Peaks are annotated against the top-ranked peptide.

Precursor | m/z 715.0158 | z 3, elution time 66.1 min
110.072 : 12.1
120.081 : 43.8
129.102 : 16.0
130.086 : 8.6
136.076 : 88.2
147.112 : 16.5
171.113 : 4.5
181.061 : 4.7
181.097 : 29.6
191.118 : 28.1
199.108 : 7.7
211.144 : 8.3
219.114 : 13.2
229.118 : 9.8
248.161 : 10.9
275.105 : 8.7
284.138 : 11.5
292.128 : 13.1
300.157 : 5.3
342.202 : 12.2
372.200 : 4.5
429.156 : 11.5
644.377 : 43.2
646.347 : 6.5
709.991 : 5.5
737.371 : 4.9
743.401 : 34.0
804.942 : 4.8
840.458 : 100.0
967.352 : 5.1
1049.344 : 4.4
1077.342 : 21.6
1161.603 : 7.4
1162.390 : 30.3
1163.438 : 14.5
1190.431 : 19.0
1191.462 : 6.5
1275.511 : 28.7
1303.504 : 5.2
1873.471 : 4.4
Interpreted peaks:
y1-H2O+ 129.102
y1-NH3+ 130.086
imm. Y 136.076
y1+ 147.112
y2+ 248.161
b2-NH3+ 275.105
b2+ 292.128
PGC[+57.0215]N internal 429.156
y5+ 644.377
Potential peptides:
* YQPGC[+57.0215]NPYYDKIPWITK, strong, 90%
Mods: carbamidomethylation on C5
Calculated mass: 2142.0244 Da
Precursor error: +0.5 ppm
Share of listed intensity explained: 30%
Backbone bonds with an ion: 4 of 16
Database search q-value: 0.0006
Taxon: Apis mellifera
Measured neutral mass: 2142.026 Da

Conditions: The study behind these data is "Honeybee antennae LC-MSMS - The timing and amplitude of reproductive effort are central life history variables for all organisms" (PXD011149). Organism: Apis mellifera. Nurse bee antennae homogenized in liquid nitrogen, urea/thiourea/CHAPS lysis, trypsin digestion, high pH reversed-phase fractionation into 7 fractions; nano-LC-MS/MS on Q Exactive HF with EASY-nLC 1200; label-free quantification in PEAKS. Cleavage enzyme: trypsin.